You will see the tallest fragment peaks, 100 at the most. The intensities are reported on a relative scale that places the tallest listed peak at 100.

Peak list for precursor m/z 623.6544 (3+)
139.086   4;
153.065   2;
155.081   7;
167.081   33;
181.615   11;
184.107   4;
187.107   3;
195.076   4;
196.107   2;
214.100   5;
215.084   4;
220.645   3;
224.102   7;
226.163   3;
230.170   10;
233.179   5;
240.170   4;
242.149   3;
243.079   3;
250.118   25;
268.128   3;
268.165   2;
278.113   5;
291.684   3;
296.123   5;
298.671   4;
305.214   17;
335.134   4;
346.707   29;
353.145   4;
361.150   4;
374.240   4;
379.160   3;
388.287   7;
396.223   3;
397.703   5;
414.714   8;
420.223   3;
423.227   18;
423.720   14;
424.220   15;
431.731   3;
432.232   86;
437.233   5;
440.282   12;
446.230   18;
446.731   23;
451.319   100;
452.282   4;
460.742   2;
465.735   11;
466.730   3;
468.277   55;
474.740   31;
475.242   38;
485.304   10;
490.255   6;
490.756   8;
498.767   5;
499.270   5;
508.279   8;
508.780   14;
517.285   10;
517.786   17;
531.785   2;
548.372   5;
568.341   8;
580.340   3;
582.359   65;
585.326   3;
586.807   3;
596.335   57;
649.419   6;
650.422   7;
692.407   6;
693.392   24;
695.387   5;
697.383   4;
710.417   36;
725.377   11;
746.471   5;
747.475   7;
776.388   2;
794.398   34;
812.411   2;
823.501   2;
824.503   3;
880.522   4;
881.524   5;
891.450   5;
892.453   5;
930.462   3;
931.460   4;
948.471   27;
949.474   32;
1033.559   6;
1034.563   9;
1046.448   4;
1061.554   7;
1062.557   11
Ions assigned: 451.32 y1 +K(tmtpro) | 226.16 y1++ | 582.36 y2 +M | 291.68 y2++ | 710.42 y3 +Q | 823.50 y4 +I | 880.52 y5 +G | 468.28 b1 +(tmtpro)-Y | 596.34 b2 +Q | 725.38 b3 +E | 1046.45 b6 +S(ph)PG | 692.41 y3-H2O | 693.39 y3-NH3 | 794.40 b4-H3PO4 | 891.45 b5-H3PO4 | 948.47 b6-H3PO4 | 1061.55 b7-H3PO4 | 440.28 a1 | 568.34 a2 | 697.38 a3 | 268.17 int. PGI | 396.22 int. PGIQ | 305.21 whole tag | 892.45 b5-H3PO4 13C | 949.47 b6-H3PO4 13C
Peptide: (tmtpro)-YQES(ph)PGIQMK(tmtpro) (0.99)
Chemical formula: C67[13C]14H132N15[15N]4O26PS | Theoretical neutral mass: 1867.9400 Da | Mass error: +0.7 ppm | Bonds covered: 8 of 9

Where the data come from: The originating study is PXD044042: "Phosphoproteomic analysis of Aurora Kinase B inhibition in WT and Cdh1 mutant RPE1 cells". The sample was taken from Homo sapiens. Conditions of this sample: strain: RPE1; material: cells; tmt mix: wild type and Cdh1 mutant, barasertib and untreated. Peptides were produced with trypsin as the protease. How were the spectra acquired? On Orbitrap Eclipse, using HCD.